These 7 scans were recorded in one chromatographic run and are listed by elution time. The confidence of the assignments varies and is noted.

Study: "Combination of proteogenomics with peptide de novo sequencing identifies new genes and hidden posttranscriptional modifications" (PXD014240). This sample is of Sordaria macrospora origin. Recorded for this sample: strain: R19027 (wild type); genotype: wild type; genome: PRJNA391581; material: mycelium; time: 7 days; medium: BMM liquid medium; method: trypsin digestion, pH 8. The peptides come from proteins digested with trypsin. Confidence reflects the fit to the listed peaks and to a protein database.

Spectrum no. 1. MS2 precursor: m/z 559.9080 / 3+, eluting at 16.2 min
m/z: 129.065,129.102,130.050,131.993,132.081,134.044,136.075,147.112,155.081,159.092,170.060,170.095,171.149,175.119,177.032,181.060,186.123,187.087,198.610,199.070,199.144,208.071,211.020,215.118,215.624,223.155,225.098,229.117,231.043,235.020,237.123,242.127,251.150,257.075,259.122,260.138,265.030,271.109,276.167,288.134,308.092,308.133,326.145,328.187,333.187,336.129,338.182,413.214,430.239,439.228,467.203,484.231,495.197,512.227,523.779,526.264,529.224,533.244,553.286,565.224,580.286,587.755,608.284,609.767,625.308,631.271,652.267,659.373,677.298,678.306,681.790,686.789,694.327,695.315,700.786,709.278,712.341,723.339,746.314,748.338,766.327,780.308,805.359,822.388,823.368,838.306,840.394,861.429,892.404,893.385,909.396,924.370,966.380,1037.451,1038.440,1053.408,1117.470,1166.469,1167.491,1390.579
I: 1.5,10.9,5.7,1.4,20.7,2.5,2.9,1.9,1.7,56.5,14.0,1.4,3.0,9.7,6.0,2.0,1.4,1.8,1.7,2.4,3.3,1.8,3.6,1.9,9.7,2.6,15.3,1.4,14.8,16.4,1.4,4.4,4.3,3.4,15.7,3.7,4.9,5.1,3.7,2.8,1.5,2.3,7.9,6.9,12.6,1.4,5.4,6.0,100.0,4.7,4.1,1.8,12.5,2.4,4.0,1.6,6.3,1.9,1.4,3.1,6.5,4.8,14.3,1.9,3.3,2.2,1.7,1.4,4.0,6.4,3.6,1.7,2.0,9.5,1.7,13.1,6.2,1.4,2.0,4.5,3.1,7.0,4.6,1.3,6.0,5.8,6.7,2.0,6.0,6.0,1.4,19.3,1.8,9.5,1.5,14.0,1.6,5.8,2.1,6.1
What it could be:
1. WTSHLSQC[+305.0682]PGTR 90%
Bonds covered: 10 of 11
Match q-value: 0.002
Measured neutral mass: 1676.702 Da
Fragment annotation: 155.081 is internal PG; 159.092 is W immonium; 175.119 is y1; 215.624 is y4++; 223.155 is internal HL-CO; 225.098 is internal SH; 251.150 is internal HL; 260.138 is a2; 276.167 is y2; 288.134 is b2; 308.133 is internal TSH-H2O; 326.145 is internal TSH; 333.187 is y3; 338.182 is internal SHL; 413.214 is y4-NH3; 430.239 is y4; 439.228 is internal TSHL; 484.231 is a4; 512.227 is b4; 625.308 is b5; 686.789 is y10-H2O++; 694.327 is b6-H2O; 712.341 is b6; 746.314 is y11++; 822.388 is b7-H2O; 823.368 is b7-NH3; 840.394 is b7; 966.380 is y6; 1053.408 is y7; 1390.579 is y10

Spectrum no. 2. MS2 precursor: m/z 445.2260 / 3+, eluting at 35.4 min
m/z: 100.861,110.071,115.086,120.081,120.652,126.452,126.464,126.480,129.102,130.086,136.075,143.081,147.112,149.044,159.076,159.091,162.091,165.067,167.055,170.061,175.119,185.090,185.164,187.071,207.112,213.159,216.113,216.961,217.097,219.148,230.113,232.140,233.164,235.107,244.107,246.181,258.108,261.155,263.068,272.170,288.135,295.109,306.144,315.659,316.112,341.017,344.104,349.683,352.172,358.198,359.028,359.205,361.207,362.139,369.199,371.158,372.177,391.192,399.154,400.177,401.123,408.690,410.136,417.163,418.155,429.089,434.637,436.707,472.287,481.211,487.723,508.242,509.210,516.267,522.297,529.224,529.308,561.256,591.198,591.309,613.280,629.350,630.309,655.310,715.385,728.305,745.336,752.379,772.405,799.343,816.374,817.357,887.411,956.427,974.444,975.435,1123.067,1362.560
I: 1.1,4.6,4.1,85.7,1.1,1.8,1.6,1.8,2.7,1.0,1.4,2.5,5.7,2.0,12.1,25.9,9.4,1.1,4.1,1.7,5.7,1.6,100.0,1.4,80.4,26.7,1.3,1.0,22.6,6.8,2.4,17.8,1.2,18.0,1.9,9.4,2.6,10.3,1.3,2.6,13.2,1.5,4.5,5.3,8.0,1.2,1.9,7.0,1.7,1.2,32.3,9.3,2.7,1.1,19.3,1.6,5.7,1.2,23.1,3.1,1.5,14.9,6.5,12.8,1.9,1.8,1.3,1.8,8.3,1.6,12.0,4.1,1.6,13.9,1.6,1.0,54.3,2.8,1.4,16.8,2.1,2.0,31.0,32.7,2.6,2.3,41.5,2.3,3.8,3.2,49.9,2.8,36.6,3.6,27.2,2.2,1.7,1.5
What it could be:
1. LVFSAADNFHGR 99%
Bonds covered: 10 of 11
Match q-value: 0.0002
Measured neutral mass: 1332.656 Da
Fragment annotation: 110.071 is H immonium; 115.086 is internal AA-CO; 120.081 is F immonium; 143.081 is internal AA; 159.076 is internal SA; 175.119 is y1; 185.164 is a2; 187.071 is internal AD; 207.112 is internal FS-CO; 213.159 is b2; 217.097 is internal FS-H2O; 230.113 is internal SAA; 232.140 is y2; 235.107 is internal FS; 258.108 is internal AAD; 288.135 is internal FSA-H2O; 306.144 is internal FSA; 315.659 is y5++; 352.172 is y3-NH3; 369.199 is y3; 400.177 is y7-NH3++; 408.690 is y7++; 487.723 is y9++; 516.267 is y4; 561.256 is y10++; 613.280 is y5-NH3; 630.309 is y5; 728.305 is y6-NH3; 745.336 is y6; 799.343 is y7-NH3; 816.374 is y7; 887.411 is y8; 956.427 is y9-H2O; 974.444 is y9

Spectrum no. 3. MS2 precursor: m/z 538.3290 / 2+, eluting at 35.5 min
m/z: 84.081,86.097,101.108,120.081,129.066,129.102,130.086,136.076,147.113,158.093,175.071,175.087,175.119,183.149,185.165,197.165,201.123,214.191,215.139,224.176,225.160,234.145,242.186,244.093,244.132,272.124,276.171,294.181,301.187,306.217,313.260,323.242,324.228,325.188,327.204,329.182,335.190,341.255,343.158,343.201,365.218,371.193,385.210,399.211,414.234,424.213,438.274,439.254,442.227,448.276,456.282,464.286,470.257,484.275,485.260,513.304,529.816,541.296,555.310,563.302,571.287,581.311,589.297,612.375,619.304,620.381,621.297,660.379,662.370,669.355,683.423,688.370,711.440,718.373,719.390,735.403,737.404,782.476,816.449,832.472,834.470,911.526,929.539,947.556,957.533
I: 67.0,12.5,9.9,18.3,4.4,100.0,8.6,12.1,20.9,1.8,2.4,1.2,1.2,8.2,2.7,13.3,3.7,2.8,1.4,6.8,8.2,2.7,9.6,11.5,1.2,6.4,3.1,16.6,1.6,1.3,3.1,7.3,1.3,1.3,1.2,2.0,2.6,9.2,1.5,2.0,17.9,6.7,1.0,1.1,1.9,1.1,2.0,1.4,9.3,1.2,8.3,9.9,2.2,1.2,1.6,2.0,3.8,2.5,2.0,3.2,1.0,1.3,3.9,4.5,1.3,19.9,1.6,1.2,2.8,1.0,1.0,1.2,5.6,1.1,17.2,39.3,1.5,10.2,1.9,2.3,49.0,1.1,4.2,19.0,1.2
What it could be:
1. KLVN[+0.9840]GVVAFK 99%
Bonds covered: 9 of 9
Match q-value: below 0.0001
Measured neutral mass: 1074.643 Da
Fragment annotation: 84.081 is K-NH3 immonium; 86.097 is L/I immonium; 101.108 is a1; 120.081 is F immonium; 129.102 is y1-H2O; 130.086 is y1-NH3; 147.113 is y1; 214.191 is a2; 224.176 is b2-H2O; 225.160 is b2-NH3; 242.186 is b2; 272.124 is internal VN[+0.9840]G; 276.171 is y2-H2O; 294.181 is y2; 313.260 is a3; 323.242 is b3-H2O; 324.228 is b3-NH3; 327.204 is internal GVVA; 341.255 is b3; 365.218 is y3; 371.193 is internal VN[+0.9840]GV; 385.210 is internal LVN[+0.9840]G; 438.274 is b4-H2O; 439.254 is b4-NH3; 456.282 is b4; 464.286 is y4; 513.304 is b5; 529.816 is precursor-NH3++; 612.375 is b6; 620.381 is y6; 711.440 is b7; 718.373 is y7-NH3; 735.403 is y7; 782.476 is b8; 834.470 is y8; 929.539 is b9; 947.556 is y9

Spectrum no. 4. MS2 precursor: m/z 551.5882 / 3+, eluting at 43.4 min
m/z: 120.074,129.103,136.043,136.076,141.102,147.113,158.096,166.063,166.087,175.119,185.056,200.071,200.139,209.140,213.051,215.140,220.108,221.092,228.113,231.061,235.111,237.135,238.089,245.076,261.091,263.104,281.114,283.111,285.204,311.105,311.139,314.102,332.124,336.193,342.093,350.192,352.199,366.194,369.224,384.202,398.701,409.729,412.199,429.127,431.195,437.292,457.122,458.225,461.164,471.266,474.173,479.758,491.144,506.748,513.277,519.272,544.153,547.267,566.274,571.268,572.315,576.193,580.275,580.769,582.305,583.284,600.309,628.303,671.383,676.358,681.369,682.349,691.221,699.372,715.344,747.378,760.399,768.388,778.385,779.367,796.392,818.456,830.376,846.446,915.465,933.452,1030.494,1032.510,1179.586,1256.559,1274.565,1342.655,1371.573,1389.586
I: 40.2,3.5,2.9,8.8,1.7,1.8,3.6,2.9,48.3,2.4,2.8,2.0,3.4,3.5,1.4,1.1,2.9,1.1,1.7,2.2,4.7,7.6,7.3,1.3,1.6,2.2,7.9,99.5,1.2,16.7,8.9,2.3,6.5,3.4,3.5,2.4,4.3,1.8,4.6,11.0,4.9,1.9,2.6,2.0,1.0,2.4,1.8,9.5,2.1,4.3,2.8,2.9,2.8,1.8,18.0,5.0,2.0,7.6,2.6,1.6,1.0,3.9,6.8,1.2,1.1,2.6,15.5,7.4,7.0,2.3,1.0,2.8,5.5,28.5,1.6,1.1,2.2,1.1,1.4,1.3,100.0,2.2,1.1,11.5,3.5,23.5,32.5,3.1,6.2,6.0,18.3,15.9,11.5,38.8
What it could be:
1. M[+31.9898]FYFVHPADGSPPR 85%
Bonds covered: 9 of 13
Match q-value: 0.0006
Measured neutral mass: 1651.743 Da
Fragment annotation: 136.043 is a1; 136.076 is Y immonium; 175.119 is y1; 209.140 is internal VH-CO; 237.135 is internal VH; 283.111 is a2; 311.105 is b2; 311.139 is internal FY; 352.199 is y3-NH3; 369.224 is y3; 384.202 is internal FVH; 398.701 is y8++; 458.225 is y9-H2O++; 474.173 is b3; 513.277 is y5; 547.267 is internal YFVH; 628.303 is y6; 778.385 is y8-H2O; 779.367 is y8-NH3; 796.392 is y8; 933.452 is y9; 1032.510 is y10; 1179.586 is y11; 1342.655 is y12

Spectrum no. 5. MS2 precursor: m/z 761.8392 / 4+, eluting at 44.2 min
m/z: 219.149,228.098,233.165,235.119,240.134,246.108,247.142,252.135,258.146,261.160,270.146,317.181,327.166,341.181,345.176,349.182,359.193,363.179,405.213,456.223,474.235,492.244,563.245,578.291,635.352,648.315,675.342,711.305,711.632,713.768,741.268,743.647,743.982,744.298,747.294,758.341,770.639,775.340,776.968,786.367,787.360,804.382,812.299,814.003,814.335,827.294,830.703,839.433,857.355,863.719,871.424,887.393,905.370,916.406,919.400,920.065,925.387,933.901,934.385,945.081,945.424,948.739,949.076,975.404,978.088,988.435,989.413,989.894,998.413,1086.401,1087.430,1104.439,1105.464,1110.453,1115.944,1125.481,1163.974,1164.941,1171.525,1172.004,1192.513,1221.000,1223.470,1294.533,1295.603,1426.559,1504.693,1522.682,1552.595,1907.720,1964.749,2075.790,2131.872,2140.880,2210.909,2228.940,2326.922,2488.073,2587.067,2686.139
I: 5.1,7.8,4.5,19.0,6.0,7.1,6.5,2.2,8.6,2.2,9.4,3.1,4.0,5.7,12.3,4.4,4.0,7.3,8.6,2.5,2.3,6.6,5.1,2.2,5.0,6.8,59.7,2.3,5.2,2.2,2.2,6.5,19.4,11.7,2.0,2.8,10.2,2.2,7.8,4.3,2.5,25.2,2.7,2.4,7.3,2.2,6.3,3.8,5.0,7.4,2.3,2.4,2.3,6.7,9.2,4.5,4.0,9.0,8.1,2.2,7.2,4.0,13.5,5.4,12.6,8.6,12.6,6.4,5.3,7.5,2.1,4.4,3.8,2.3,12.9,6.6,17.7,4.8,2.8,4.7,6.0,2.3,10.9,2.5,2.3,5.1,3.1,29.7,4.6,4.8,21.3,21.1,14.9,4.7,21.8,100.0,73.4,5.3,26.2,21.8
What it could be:
1. ISSAVFLPHQGPEEAEEHS[+79.9663]DEPGTASSR 99%
Bonds covered: 16 of 27
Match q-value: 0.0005
Measured neutral mass: 3043.328 Da
Fragment annotation: 219.149 is internal VF-CO; 228.098 is internal SSA-H2O; 233.165 is internal FL-CO; 235.119 is internal PH; 240.134 is internal SAV-H2O; 246.108 is internal SSA; 247.142 is internal VF; 252.135 is y5-H2O++; 258.146 is internal SAV; 261.160 is internal FL; 270.146 is b3-H2O; 327.166 is internal PGTA; 341.181 is b4-H2O; 345.176 is internal SSAV; 349.182 is y3; 359.193 is b4; 363.179 is internal PHQ; 405.213 is internal SAVF; 563.245 is y11-H3PO4++; 578.291 is y6; 675.342 is y7; 741.268 is y13++; 786.367 is y8-H2O; 787.360 is y8-NH3; 804.382 is y8; 814.003 is y22+++; 905.370 is y17-H3PO4++; 919.400 is y9; 933.901 is y18-H3PO4++; 948.739 is y26+++; 988.435 is y10-H3PO4; 1086.401 is y10; 1125.481 is y11-H3PO4; 1163.974 is y21++; 1171.525 is y22-H3PO4++; 1223.470 is y11; 1552.595 is y14; 1907.720 is y17; 1964.749 is y18; 2075.790 is y19-NH3; 2131.872 is y20-H3PO4; 2228.940 is y21-H3PO4; 2326.922 is y21; 2587.067 is y23; 2686.139 is y24

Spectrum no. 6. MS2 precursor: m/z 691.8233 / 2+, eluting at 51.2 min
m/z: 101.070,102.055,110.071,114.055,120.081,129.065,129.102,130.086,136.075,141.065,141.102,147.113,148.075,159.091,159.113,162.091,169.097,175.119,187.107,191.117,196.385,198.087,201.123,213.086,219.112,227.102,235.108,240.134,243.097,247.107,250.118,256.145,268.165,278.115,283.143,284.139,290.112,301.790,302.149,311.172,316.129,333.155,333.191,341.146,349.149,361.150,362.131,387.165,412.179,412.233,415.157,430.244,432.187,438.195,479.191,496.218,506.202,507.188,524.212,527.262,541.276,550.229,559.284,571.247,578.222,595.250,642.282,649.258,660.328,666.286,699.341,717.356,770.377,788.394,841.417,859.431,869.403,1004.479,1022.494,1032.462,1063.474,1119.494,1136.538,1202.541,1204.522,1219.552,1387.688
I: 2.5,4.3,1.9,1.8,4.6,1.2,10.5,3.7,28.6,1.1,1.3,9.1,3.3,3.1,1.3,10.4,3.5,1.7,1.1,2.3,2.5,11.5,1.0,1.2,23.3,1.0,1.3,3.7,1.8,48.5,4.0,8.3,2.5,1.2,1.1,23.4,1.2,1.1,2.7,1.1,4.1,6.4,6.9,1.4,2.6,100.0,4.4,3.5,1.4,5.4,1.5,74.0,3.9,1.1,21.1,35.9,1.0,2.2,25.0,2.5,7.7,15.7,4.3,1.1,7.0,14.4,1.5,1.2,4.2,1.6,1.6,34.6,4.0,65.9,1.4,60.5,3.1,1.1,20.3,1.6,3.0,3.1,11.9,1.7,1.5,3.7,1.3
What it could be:
1. [+26.0157]-YGNYAAGTEPWK 55%
Measured neutral mass: 1381.632 Da
Fragment annotation: 101.070 is internal AG-CO; 102.055 is E immonium; 129.065 is internal AG; 129.102 is y1-H2O; 130.086 is y1-NH3; 136.075 is Y immonium; 147.113 is y1; 159.091 is W immonium; 162.091 is a1; 219.112 is a2; 227.102 is internal EP; 235.108 is internal YA; 247.107 is b2; 250.118 is internal NY-CO; 256.145 is internal PW-CO; 278.115 is internal NY; 284.139 is internal PW; 333.155 is a3; 333.191 is y2; 349.149 is internal NYA; 361.150 is b3; 412.233 is y3-H2O; 430.244 is y3; 496.218 is a4; 506.202 is b4-H2O; 507.188 is b4-NH3; 524.212 is b4; 541.276 is y4-H2O; 559.284 is y4; 578.222 is b5-NH3; 595.250 is b5; 649.258 is b6-NH3; 660.328 is y5; 666.286 is b6; 699.341 is y6-H2O; 717.356 is y6; 770.377 is y7-H2O; 788.394 is y7; 841.417 is y8-H2O; 859.431 is y8; 1004.479 is y9-H2O; 1022.494 is y9; 1136.538 is y10

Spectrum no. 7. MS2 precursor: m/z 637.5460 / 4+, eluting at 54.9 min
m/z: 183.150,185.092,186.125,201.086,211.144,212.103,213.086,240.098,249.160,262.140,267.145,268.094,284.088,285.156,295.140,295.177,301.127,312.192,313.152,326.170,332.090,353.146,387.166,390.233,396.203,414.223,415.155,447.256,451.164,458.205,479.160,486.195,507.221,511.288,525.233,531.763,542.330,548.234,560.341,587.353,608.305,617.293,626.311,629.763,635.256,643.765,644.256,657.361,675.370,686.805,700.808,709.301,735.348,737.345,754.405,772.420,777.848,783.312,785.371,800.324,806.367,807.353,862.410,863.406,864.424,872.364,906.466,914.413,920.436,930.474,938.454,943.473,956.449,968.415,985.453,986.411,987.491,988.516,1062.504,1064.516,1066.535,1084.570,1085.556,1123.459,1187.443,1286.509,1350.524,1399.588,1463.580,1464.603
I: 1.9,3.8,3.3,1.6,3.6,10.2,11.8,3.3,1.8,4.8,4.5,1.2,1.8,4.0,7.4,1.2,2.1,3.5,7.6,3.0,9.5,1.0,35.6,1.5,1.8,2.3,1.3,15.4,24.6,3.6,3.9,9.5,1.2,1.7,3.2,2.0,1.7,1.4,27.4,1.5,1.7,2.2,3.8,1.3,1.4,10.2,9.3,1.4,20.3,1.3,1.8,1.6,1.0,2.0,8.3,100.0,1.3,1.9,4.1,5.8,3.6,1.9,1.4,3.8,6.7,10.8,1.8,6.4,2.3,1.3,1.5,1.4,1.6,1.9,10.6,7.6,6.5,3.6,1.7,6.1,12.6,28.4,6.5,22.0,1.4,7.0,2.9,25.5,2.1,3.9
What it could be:
1. SD[-18.0106]M[+15.9949]FAENAWHYIPGGTPDLGKDK 70%
2. S[-18.0106]DM[+15.9949]FAENAWHYIPGGTPDLGKDK 15%
The peaks do not settle the modification site.
Measured neutral mass: 2546.155 Da
Fragment annotation for the first candidate: 183.150 is internal IP-CO; 185.092 is internal PD-CO; 186.125 is internal GK; 201.086 is internal AE; 211.144 is internal IP; 212.103 is internal PGG; 213.086 is internal PD; 262.140 is y2; 268.094 is b3-CH4SO; 301.127 is internal HY; 313.152 is internal PGGT; 326.170 is internal PDL; 332.090 is b3; 390.233 is y3; 447.256 is y4; 451.164 is a4; 479.160 is b4; 486.195 is b5-CH4SO; 511.288 is internal PDLGK; 525.233 is internal PGGTPD; 542.330 is y5-H2O; 560.341 is y5; 626.311 is internal PDLGKD; 657.361 is y6-H2O; 675.370 is y6; 754.405 is y7-H2O; 772.420 is y7; 800.324 is b14-H2O++; 930.474 is y9; 987.491 is y10; 1066.535 is y11-H2O; 1084.570 is y11; 1123.459 is b10-CH4SO; 1187.443 is b10; 1350.524 is b11; 1463.580 is b12